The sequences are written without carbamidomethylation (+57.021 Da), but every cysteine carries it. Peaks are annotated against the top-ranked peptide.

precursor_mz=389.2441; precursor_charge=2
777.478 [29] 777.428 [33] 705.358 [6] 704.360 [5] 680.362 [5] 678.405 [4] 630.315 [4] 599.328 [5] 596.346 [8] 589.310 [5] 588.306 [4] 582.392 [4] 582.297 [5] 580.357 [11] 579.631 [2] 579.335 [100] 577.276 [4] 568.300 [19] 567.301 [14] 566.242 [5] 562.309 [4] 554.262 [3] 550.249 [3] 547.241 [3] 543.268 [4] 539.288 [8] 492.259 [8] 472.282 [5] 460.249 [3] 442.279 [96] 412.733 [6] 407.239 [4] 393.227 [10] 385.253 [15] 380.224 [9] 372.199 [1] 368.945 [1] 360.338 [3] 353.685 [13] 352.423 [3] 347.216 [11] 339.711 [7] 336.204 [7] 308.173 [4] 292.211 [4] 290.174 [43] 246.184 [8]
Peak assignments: 290.174 [y5²⁺], 308.173 [internal HGL], 336.204 [b3], 339.711 [y6²⁺], 385.253 [y3], 393.227 [b4], 407.239 [internal VHGL], 442.279 [y4], 562.309 [y5-NH3], 579.335 [y5], 678.405 [y6], 777.478 [p]
Proposed sequence: VVHGLPR
Match confidence: very likely, 90%
Mods: none
Formula: C35H60N12O8
Calculated monoisotopic mass: 776.4657 Da
Precursor error: +10.2 ppm
Residues the ladder does not order: L5-R7

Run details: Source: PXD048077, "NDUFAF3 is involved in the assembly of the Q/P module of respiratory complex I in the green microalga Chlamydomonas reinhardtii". Species sampled: Chlamydomonas reinhardtii. Sample conditions: material: purified mitochondria; extract: immunoprecipitation eluate. The protein sample was treated with trypsin for digestion. Source instrument: Q Exactive.